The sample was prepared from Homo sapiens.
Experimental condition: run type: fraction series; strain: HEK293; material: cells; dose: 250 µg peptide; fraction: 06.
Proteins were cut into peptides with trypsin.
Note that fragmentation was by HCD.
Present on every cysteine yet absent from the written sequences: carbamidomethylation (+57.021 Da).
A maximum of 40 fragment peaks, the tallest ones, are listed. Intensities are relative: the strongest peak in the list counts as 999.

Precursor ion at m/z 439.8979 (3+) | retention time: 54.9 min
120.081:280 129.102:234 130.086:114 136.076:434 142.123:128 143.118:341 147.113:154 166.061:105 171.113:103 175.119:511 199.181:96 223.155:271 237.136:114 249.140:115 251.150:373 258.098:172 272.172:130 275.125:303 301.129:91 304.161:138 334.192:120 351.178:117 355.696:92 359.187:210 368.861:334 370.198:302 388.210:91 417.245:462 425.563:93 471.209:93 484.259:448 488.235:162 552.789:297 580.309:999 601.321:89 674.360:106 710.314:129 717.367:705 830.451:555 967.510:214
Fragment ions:
  136.076 immonium Y
  175.119 y1
  223.155 int HL-28
  237.136 int VH
  251.150 int HL
  275.125 int HH
  301.129 int HY
  304.161 y2
  351.178 b3
  359.187 y5^2+
  368.861 y8^3+
  388.210 int HHL
  417.245 y3
  484.259 y7^2+
  488.235 b4
  552.789 y8^2+
  580.309 y4
  601.321 b5
  717.367 y5
  830.451 y6
  967.510 y7
Ranking:
1. [Carbamyl]-AVHHLHYIER | 0.99
Modifications: carbamylation on the N-terminus
Theoretical neutral mass: 1316.6738 Da
Intensity explained: 70%
From protein: Small ribosomal subunit protein uS5m (MRPS5, P82675)
Order taken from the database: A1-V2